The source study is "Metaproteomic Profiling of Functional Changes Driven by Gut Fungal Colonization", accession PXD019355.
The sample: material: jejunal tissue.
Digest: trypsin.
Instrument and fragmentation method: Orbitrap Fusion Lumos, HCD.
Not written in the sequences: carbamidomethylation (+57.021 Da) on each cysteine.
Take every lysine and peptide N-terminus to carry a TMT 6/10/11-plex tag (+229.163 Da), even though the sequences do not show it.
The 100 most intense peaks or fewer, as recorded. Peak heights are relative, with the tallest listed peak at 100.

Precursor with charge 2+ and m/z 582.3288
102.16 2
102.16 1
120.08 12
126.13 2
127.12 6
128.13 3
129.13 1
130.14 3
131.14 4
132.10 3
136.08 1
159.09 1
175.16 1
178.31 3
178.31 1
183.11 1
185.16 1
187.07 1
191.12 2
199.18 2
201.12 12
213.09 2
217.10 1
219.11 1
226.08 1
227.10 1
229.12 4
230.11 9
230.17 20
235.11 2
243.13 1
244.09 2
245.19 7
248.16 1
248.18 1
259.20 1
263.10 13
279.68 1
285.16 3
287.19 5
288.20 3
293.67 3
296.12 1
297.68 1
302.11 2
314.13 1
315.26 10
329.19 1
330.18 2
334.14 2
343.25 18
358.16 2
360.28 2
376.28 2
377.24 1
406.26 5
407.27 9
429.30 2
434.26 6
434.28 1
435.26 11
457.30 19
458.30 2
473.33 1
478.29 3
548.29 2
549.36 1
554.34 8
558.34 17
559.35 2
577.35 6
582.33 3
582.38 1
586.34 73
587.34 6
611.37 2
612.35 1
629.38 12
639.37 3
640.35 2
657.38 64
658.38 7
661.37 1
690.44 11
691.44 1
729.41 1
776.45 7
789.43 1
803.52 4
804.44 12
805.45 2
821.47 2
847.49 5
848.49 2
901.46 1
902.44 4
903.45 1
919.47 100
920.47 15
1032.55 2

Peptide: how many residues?
8 residues in total.

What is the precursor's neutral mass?
That works out to 1162.643 Da: (m/z − 1.00728) × 2.

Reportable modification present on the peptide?
No, none to report.

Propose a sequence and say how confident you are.
INEAFDLL (0.99)

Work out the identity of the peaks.
120.08,imm F
126.13,reporter ion
127.12,reporter ion
128.13,reporter ion
129.13,reporter ion
130.14,reporter ion
131.14,reporter ion
132.10,y1
191.12,AF-CO internal
201.12,DL-CO internal
219.11,AF internal
226.08,NE-H2O internal
229.12,DL internal
230.17,cleaved tag
235.11,FD-CO internal
244.09,NE internal
245.19,y2
263.10,FD internal
315.26,a1
334.14,AFD internal
343.25,b1
429.30,a2
457.30,b2
458.30,b2 13C
558.34,a3
559.35,a3 13C
582.33,precursor²⁺
586.34,b3
587.34,b3 13C
629.38,a4
639.37,b4-H2O
640.35,b4-NH3
657.38,b4
658.38,b4 13C
776.45,a5
804.44,b5
805.45,b5 13C
901.46,b6-H2O
902.44,b6-NH3
903.45,b6-NH3 13C
919.47,b6
920.47,b6 13C
1032.55,b7

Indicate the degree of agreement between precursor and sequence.
Error -0.5 ppm vs. calculated m/z 582.3291.

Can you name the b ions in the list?
b1, b2, b3, b4, b5, b6 and b7.

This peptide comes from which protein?
Alcohol dehydrogenase 1 (Adh1, P00329), residues 356 to 363.

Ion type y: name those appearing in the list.
y1 and y2.